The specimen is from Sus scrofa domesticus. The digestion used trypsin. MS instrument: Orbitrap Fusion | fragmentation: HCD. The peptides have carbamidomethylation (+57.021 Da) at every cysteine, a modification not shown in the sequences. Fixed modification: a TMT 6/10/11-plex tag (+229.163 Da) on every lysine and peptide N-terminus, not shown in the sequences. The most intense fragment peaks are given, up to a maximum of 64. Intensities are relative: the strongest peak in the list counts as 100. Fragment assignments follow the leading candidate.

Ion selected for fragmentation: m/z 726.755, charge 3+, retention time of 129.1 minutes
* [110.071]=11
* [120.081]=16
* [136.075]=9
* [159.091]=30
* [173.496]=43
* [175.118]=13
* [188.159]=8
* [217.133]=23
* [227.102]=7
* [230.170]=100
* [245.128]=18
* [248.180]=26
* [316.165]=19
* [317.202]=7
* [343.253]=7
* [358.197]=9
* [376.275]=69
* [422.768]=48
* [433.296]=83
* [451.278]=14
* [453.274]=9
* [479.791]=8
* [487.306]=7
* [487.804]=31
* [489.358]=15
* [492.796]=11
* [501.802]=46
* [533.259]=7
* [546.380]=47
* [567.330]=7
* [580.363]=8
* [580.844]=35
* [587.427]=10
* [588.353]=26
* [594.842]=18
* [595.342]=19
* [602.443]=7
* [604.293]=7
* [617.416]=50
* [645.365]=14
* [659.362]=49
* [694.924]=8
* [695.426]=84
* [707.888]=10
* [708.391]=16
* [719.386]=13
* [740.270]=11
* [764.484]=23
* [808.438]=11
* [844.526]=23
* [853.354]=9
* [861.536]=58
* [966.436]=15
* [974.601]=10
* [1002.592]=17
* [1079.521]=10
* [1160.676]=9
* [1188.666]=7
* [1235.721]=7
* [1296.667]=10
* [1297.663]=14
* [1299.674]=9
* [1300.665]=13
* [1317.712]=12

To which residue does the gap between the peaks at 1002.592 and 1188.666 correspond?
gap=186.074; residue=tryptophan (W); residue mass=186.079

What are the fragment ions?
376.28 y1 +K, 433.30 y2 +G, 546.38 y3 +L, 617.42 y4 +A, 764.48 y5 +F, 861.54 y6 +P, 587.43 b1 +K, 844.53 b4 +AAD, 422.77 b4++, 451.28 b5++ +G, 1002.59 b6 +T, 501.80 b6++, 1188.67 b7 +W, 594.84 b7++, 1317.71 b8 +E, 659.36 b8++, 707.89 b9++ +P, 492.80 b6-H2O++, 974.60 a6, 1160.68 a7, 217.13 internal PF-CO, 227.10 internal EP, 245.13 internal PF, 316.17 internal PFA, 120.08 imm(F), 159.09 imm(W), 230.17 whole tag, 595.34 b7++ M+1, 708.39 b9++ M+1

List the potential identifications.
KAADGTWEPFALGK (prob. 0.99)

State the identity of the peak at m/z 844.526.
At m/z 844.526 the ion is b4, which denotes the first 4 residues (KAAD), charge 1+.